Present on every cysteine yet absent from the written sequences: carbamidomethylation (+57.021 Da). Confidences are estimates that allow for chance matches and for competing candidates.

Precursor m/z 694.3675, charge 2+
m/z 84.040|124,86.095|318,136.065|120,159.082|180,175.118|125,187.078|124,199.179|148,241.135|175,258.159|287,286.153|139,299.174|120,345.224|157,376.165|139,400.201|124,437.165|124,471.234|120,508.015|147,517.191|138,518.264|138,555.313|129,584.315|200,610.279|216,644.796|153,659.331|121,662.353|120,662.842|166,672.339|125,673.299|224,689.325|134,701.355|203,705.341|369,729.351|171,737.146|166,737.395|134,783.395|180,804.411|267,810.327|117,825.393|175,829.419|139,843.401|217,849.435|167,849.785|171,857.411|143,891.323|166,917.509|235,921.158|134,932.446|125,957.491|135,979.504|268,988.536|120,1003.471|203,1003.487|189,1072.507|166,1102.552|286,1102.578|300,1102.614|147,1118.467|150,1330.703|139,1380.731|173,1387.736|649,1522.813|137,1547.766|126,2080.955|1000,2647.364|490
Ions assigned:
y_6: 705.341
y_7: 804.411
y_8: 917.509
y_9: 988.536
y_10: 1102.578
b_2: 286.153
b_3: 400.201
b_4: 471.234
b_5: 584.315
a_2: 258.159
imm L/I: 86.095
Suggested sequence: WVNALVSELNDK
Reliability: high
Other candidates: nothing close
Formula: C62H98N16O20
Theoretical neutral mass: 1386.7143 Da
Precursor error: +4.4 ppm
Cleavages seen: 5 of 11
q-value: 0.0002
Protein: DNA gyrase subunit B (gyrB, P0AES7)
Position in protein: 629-640
Organism: Escherichia coli
Precursor neutral mass: 1386.720 Da

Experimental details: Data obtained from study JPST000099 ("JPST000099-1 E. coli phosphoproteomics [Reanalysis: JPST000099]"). The origin of the sample is Escherichia coli. Recorded for this sample: extract: phosphopeptide enrichment. Protein digestion was performed with trypsin. Spectrometer: TripleTOF 5600.